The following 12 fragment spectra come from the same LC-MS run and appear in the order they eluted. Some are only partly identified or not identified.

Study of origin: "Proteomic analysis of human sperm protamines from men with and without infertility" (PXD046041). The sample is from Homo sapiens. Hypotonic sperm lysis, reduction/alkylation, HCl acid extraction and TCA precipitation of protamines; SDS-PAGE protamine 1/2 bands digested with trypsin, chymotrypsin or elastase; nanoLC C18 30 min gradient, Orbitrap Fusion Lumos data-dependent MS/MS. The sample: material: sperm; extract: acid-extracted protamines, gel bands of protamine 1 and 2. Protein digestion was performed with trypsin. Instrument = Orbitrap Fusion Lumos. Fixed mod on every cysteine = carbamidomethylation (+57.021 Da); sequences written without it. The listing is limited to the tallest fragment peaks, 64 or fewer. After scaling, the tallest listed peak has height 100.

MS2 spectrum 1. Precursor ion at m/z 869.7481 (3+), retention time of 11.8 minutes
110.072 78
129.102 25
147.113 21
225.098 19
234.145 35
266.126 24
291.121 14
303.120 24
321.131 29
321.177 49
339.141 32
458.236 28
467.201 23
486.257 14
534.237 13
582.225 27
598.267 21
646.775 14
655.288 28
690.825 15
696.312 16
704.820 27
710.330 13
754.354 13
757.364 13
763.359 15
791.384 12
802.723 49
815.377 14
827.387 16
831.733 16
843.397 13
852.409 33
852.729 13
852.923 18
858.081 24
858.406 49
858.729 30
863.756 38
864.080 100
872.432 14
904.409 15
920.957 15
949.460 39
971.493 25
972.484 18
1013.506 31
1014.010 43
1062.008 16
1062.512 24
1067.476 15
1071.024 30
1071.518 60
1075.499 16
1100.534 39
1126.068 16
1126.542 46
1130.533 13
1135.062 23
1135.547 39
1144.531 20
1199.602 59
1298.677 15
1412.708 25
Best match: NSHQN[+0.9840]KGHYQNVVEVREEHSSK (firm, 98%)
Share of listed intensity explained: 78% | Cleavages seen: 19 of 21 | Protein's organism: Homo sapiens
Annotated peaks: precursor-NH3^3 (864.08); immonium H (110.07); y18^2+i (1071.52); y10 (1199.60); y3 (321.18); y20^3 (802.72); y19-NH3^2 (1126.54); y17^2+i (1014.01); y9 (1100.53); y16^2 (949.46); precursor-H2O^3 (863.76); y2 (234.15); y14^2 (852.41); b3 (339.14); y17^2 (1013.51); y18^2 (1071.02); b3-H2O (321.13); y4 (458.24); b11^2 (655.29); b12^2 (704.82); b5 (582.23); y1-H2O (129.10); y8 (971.49); y12 (1412.71); y18-NH3^2 (1062.51); int HQ (266.13); y19^2 (1135.06); b4 (467.20); b10^2 (598.27); y1 (147.11); b4-H2O^2 (225.10); b12-NH3^2 (696.31); y21^3 (831.73); b18^2 (1075.50); y18-H2O^2 (1062.01); b9 (1067.48); y11 (1298.68); y15^2 (920.96); b8 (904.41); b11-NH3^2 (646.78); y8^2 (486.26); y7 (872.43); b9^2 (534.24); b13^2 (754.35); b6 (710.33)

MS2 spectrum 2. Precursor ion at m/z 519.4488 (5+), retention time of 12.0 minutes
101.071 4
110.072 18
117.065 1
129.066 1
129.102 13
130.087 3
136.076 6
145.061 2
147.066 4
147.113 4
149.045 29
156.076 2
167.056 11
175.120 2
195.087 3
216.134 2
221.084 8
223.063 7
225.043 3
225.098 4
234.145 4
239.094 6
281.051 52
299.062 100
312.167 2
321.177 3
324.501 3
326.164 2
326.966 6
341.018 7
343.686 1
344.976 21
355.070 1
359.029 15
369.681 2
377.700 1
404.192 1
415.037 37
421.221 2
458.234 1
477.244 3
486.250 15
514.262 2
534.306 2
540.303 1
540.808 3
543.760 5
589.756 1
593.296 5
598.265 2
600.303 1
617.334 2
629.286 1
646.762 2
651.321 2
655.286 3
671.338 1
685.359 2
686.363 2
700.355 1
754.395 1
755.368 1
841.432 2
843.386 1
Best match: N[+0.9840]SHQNKGHYQNVVDVREEHSSK (speculative, 25%); NSHQN[+0.9840]KGHYQNVVDVREEHSSK (speculative, 20%); NSHQ[+0.9840]NKGHYQNVVDVREEHSSK (speculative, 15%); NSHQNKGHYQ[+0.9840]NVVDVREEHSSK (speculative, 15%); anything else (speculative, 25%)
Annotated peaks (first sequence): immonium H (110.07); y8^2 (486.25); y1-H2O (129.10); immonium Y (136.08); y10^2 (593.30); y9^2 (543.76); y1 (147.11); immonium Q (101.07); y2 (234.15); y3 (321.18); y8-H2O^2 (477.24); b11^2 (655.29); y8^3 (324.50); y1-NH3 (130.09); y2-H2O (216.13); b10^2 (598.27); b10-NH3^2 (589.76); y4 (458.23); y17^3 (671.34); y13-NH3^2 (755.37)

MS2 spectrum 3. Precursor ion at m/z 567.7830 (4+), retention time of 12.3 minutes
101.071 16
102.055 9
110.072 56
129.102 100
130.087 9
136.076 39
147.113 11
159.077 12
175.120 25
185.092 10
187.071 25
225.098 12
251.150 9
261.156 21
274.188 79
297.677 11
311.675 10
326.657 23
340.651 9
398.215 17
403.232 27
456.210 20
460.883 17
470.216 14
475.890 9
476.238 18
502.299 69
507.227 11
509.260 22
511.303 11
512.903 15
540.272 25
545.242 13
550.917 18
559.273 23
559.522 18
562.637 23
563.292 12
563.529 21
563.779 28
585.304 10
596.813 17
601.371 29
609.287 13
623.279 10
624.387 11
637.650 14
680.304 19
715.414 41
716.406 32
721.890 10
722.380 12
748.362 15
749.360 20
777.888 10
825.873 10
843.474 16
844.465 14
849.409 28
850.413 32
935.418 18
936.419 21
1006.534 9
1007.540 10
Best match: ETKN[+0.9840]SHQNKGHYQNVVEVR (fair, 65%); ETKNSHQN[+0.9840]KGHYQNVVEVR (speculative, 15%); ETKNSHQ[+0.9840]NKGHYQNVVEVR (speculative, 10%)
Protein's organism: Homo sapiens
Annotated peaks (first sequence): y2 (274.19); y4 (502.30); immonium H (110.07); y6 (715.41); immonium Y (136.08); y5 (601.37); y9-NH3^2 (563.78); y3 (403.23); y1 (175.12); precursor-NH3^4 (563.53); b4-H2O (456.21); b6-H2O (680.30); y7 (843.47); immonium Q (101.07); precursor-H2O^4 (563.29); int SH (225.10); y8+i (1007.54); b14-NH3^2 (825.87); b11-NH3^2 (623.28); y12^2 (721.89); y8 (1006.53); a1 (102.06); b6-H2O^2 (340.65); b12^3 (475.89)

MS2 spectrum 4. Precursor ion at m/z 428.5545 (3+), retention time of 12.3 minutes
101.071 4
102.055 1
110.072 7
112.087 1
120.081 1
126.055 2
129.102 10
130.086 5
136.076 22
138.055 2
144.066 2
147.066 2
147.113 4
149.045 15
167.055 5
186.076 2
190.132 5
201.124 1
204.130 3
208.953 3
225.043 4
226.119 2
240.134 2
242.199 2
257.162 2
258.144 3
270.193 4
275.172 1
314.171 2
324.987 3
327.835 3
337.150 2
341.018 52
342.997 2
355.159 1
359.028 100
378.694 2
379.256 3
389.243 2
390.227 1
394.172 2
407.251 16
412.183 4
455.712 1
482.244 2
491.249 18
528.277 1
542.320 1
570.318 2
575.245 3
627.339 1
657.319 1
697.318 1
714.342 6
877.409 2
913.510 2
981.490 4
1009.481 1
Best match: RLHYGEN[-17.0265]GVQK (fair, 75%); anything else (speculative, 25%)
Annotated peaks: immonium Y (136.08); b3 (407.25); y1-H2O (129.10); immonium H (110.07); y7 (714.34); y1-NH3 (130.09); y1 (147.11); a9 (981.49); b2 (270.19); immonium Q (101.07); a3 (379.26); y2-NH3 (258.14); b3^2 (204.13); b4 (570.32); b3-H2O (389.24); b6^2 (378.69); b5^2 (314.17); y2-H2O (257.16); y8 (877.41); a2 (242.20); y7-NH3 (697.32); b8^2 (455.71); y6 (657.32); b9 (1009.48); a4 (542.32); y5 (528.28); immonium E (102.06); b5 (627.34); b3-NH3 (390.23); y2 (275.17); immonium R-NH3 (112.09)

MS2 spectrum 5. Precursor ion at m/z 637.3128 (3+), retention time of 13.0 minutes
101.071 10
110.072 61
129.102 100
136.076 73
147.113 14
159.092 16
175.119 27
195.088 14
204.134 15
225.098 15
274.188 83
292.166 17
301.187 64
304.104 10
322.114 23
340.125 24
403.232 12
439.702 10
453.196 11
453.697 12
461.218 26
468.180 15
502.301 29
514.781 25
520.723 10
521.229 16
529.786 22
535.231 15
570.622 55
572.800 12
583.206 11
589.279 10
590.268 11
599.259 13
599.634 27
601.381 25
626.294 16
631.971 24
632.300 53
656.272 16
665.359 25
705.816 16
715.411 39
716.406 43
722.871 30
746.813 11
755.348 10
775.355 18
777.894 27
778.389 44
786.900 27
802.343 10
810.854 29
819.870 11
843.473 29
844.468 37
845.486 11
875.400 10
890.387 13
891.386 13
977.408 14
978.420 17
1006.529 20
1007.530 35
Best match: NSHQNKGHYQ[+0.9840]NVVEVR (tentative, 45%); NSHQNKGHYQN[+0.9840]VVEVR (speculative, 35%); N[+0.9840]SHQNKGHYQNVVEVR (speculative, 15%)
Protein's organism: Homo sapiens
Annotated peaks (first sequence): y2 (274.19); immonium Y (136.08); y5^2 (301.19); immonium H (110.07); y13-NH3^2+i (778.39); y6 (715.41); y7 (844.47); y8 (1007.53); y4 (502.30); y13-NH3^2 (777.89); y1 (175.12); y11^2 (665.36); b3-NH3 (322.11); b4-H2O^2 (225.10); y9^2 (572.80); y3 (403.23); immonium Q (101.07)

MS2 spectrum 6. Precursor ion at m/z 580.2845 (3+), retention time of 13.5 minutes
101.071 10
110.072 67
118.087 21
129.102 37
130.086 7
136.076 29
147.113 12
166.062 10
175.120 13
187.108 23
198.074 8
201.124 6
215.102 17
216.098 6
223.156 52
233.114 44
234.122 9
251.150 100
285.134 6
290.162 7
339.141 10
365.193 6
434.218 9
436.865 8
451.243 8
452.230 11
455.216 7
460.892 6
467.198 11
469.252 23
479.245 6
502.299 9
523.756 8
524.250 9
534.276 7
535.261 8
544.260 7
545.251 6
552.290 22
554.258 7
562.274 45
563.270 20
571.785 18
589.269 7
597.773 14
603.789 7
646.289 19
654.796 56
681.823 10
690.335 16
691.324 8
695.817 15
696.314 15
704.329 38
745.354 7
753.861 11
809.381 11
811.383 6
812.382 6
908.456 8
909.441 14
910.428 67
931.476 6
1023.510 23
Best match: NSHQNKGHYQNVVDV (good, 90%)
Share of listed intensity explained: 36% | Cleavages seen: 7 of 14 | Protein's organism: Homo sapiens
Annotated peaks: immonium H (110.07); b11^2 (654.80); y2 (233.11); b12^2 (704.33); immonium Y (136.08); y1 (118.09); b11-NH3^2 (646.29); y2-H2O (215.10); b12-NH3^2+i (696.31); b12-NH3^2 (695.82); b10^2 (597.77); b4 (467.20); b13^2 (753.86); b3 (339.14); immonium Q (101.07); b6-H2O (691.32); b13-NH3^2 (745.35); b10-NH3^2 (589.27); b14^2 (811.38)

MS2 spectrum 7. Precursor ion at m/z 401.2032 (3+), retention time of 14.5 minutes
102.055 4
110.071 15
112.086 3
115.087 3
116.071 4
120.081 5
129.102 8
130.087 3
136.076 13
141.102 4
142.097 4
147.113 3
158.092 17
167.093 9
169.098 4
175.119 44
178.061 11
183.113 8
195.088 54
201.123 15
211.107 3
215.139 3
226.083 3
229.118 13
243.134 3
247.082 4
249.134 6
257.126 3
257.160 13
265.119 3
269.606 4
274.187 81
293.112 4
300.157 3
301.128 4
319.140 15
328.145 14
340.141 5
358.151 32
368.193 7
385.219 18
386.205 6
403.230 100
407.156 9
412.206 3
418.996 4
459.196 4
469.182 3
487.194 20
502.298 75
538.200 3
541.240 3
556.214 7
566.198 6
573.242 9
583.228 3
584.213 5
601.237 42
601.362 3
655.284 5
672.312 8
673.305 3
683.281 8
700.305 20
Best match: GHYQ[+0.9840]NVVEVR (firm, 98%)
Share of listed intensity explained: 81% | Cleavages seen: 8 of 9 | Protein's organism: Homo sapiens
Annotated peaks: y3 (403.23); y2 (274.19); y4 (502.30); b2 (195.09); y1 (175.12); b5 (601.24); b3 (358.15); b6 (700.31); b4 (487.19); y3-H2O (385.22); y1-NH3 (158.09); int VE-CO (201.12); immonium H (110.07); immonium Y (136.08); int VE (229.12); y2-NH3 (257.16); int YQ[+0.9840]N (407.16); a2 (167.09); a5 (573.24); a6 (672.31); b6-NH3 (683.28); y3-NH3 (386.21); b3-H2O (340.14); b5-NH3 (584.21); int YQ[+0.9840] (293.11); immonium E (102.06); int HY (301.13); a4 (459.20); b5-H2O (583.23); b4-H2O (469.18); int VE-H2O (211.11); int YQ[+0.9840]-CO (265.12); y5 (601.36); immonium R-NH3 (112.09)

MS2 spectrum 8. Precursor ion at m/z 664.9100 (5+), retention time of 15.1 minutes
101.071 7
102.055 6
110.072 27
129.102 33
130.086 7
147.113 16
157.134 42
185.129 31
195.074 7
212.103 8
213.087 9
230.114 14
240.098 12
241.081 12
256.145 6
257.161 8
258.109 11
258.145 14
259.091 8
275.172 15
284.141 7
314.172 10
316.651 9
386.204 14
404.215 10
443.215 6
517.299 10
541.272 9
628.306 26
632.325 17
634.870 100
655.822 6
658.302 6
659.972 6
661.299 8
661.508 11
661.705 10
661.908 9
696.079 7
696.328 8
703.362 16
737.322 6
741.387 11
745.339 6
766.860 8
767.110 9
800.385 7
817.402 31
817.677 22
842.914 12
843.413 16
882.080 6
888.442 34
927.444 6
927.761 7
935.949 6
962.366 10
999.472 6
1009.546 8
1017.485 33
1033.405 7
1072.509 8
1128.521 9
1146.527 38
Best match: QEPWHGENAKGESGQSTN[+0.9840]REQDLLSHEQK (speculative, 25%); QEPWHGENAKGESGQSTNREQ[+0.9840]DLLSHEQK (speculative, 25%); QEPWHGENAKGESGQ[+0.9840]STNREQDLLSHEQK (speculative, 15%); QEPWHGEN[+0.9840]AKGESGQSTNREQDLLSHEQK (speculative, 15%); anything else (speculative, 20%)
Protein's organism: Homo sapiens
Annotated peaks (first sequence): y1-H2O (129.10); immonium H (110.07); y5 (628.31); y14^2 (843.41); y1 (147.11); y2 (275.17); y3-H2O (386.20); a2 (230.11); y2-NH3 (258.15); b2-NH3 (241.08); b2-H2O (240.10); precursor-NH3^5 (661.51); y6 (741.39); b2 (258.11); y3 (404.22); precursor-NH3^5+i (661.71); precursor-NH3^5+2i (661.91); y4 (541.27); y2-H2O (257.16); y18^3 (696.33); a1 (101.07); y1-NH3 (130.09); y16^2 (935.95); immonium E (102.06)

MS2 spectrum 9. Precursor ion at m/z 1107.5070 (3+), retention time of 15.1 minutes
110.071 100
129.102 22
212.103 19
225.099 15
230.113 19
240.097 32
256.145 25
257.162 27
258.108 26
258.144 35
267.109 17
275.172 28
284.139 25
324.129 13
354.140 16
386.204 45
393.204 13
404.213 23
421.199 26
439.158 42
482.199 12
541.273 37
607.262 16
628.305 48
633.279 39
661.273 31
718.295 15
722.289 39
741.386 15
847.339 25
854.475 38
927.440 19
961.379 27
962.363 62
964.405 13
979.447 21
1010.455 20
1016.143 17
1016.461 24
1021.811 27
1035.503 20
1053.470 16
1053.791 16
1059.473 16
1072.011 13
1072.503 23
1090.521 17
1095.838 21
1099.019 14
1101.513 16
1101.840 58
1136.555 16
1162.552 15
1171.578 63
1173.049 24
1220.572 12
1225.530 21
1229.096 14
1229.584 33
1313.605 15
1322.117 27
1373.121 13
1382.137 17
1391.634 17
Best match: QEPWHGEN[+0.9840]AKGESGQSTNREQDLLSHEQK (tentative, 60%); QEPWHGENAKGESGQSTN[+0.9840]REQDLLSHEQK (speculative, 10%); QEPWHGENAKGESGQ[+0.9840]STNREQDLLSHEQK (speculative, 10%); QEPWHGENAKGESGQSTNREQ[+0.9840]DLLSHEQK (speculative, 5%)
Protein's organism: Homo sapiens
Annotated peaks (first sequence): immonium H (110.07); y21^2 (1171.58); b8-NH3 (962.36); precursor-NH3^3 (1101.84); y5 (628.31); y3-H2O (386.20); int HGEN[+0.9840] (439.16); int PWHGEN[+0.9840] (722.29); y7 (854.48); y4 (541.27); y2-NH3 (258.14); b2-H2O (240.10); b5-NH3 (661.27); y2 (275.17); y24^2 (1322.12); y27^3 (1021.81); y2-H2O (257.16); b8-H2O (961.38); b2 (258.11); int PWH (421.20); int PW (284.14); b7-NH3 (847.34); int PW-CO (256.15); y3 (404.21); y1-H2O (129.10); b22-NH3^2 (1225.53); a2 (230.11); b25-NH3^2 (1382.14); int HE (267.11); int PWHGE (607.26); precursor-H2O^3 (1101.51); int SHE (354.14); y21-H2O^2 (1162.55); b6-NH3 (718.30); int SH (225.10); y6 (741.39); y24-NH3^2 (1313.61); y22^2 (1229.10); int HGE (324.13); y19^2 (1072.01); int SHEQ (482.20); y22-NH3^2 (1220.57)

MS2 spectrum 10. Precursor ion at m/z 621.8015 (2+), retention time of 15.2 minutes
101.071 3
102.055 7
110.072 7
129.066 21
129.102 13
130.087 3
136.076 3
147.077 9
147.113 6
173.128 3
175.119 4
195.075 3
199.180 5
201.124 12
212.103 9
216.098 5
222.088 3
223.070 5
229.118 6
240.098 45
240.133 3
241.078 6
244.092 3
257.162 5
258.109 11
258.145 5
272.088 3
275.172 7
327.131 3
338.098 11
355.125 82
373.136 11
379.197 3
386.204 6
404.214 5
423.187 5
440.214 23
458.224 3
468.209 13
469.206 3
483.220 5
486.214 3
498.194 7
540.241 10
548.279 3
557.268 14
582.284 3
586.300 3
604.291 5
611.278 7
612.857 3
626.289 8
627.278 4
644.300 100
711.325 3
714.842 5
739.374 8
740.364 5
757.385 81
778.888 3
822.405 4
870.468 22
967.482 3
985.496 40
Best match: EQDLLSH[+15.9949]EQK (good, 90%)
Share of listed intensity explained: 78% | Cleavages seen: 8 of 9 | Protein's organism: Homo sapiens
Annotated peaks: y5 (644.30); b3-H2O (355.13); y6 (757.39); b2-H2O (240.10); y8 (985.50); y7 (870.47); y4 (557.27); b4-H2O (468.21); y1-H2O (129.10); int LS (201.12); b2 (258.11); b3 (373.14); y4-NH3 (540.24); y6-H2O (739.37); y5-H2O (626.29); a1 (102.06); immonium H (110.07); y2 (275.17); int SH[+15.9949]EQ (498.19); int DL (229.12); y1 (147.11); y3-H2O (386.20); y2-NH3 (258.15); y6-NH3 (740.36); int LSH[+15.9949]E (483.22); y3 (404.21); y2-H2O (257.16); int QD-CO (216.10); y5-NH3 (627.28); y8-H2O (967.48); y9-H2O^2 (548.28); immonium Q (101.07); y1-NH3 (130.09); y6^2 (379.20); int LS-CO (173.13); int QD (244.09)

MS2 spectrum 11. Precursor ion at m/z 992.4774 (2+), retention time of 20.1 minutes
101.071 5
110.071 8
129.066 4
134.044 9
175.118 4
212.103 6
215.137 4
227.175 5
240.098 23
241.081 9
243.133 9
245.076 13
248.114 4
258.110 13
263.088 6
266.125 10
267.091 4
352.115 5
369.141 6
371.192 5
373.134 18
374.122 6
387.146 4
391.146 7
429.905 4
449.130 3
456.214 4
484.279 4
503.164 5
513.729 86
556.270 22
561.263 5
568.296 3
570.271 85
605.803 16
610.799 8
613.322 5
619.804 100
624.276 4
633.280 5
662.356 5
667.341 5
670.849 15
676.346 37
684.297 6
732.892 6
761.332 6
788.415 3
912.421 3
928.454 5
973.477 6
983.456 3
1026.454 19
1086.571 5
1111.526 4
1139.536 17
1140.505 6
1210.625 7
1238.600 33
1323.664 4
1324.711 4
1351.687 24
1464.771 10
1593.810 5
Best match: HQHGSHGGLDIVIIEQED (firm, 99%)
Share of listed intensity explained: 77% | Cleavages seen: 11 of 17 | Protein's organism: Homo sapiens
Annotated peaks: b12^2 (619.80); b10^2 (513.73); b11^2 (570.27); b13^2 (676.35); b12 (1238.60); b13 (1351.69); int EQ-H2O (240.10); b10 (1026.45); y3-H2O (373.13); b11 (1139.54); int EQ (258.11); y2-H2O (245.08); b2 (266.13); b14 (1464.77); y1 (134.04); int IE (243.13); b12-H2O^2 (610.80); immonium H (110.07); y3 (391.15); b6 (684.30); b14^2 (732.89); y3-NH3 (374.12); y2 (263.09); immonium Q (101.07); y5 (633.28); int II (227.18); int IEQ (371.19); b11-H2O^2 (561.26); b13-H2O^2 (667.34); y4-NH3 (503.16); b15 (1593.81); int IIEQ (484.28); b9^2 (456.21); b2-H2O (248.11); int IE-CO (215.14)

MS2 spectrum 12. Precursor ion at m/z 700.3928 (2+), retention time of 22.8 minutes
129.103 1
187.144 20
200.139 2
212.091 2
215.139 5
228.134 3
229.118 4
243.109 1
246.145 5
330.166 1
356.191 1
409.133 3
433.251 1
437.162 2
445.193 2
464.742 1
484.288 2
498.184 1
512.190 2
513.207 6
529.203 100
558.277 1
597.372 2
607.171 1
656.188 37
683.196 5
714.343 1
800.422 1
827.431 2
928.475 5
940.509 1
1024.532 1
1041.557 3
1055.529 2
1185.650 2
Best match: TIDDLKNQILNL (firm, 99%)
Share of listed intensity explained: 25% | Cleavages seen: 8 of 11 | Protein's organism: Homo sapiens
Annotated peaks: a2 (187.14); b8 (928.48); b2 (215.14); y2 (246.15); y2-NH3 (229.12); y2-H2O (228.13); b9 (1041.56); y10 (1185.65); b4 (445.19); int LKNQ (484.29); b8^2 (464.74); int NQI (356.19); b7 (800.42); b9-NH3 (1024.53); b5 (558.28); b3 (330.17)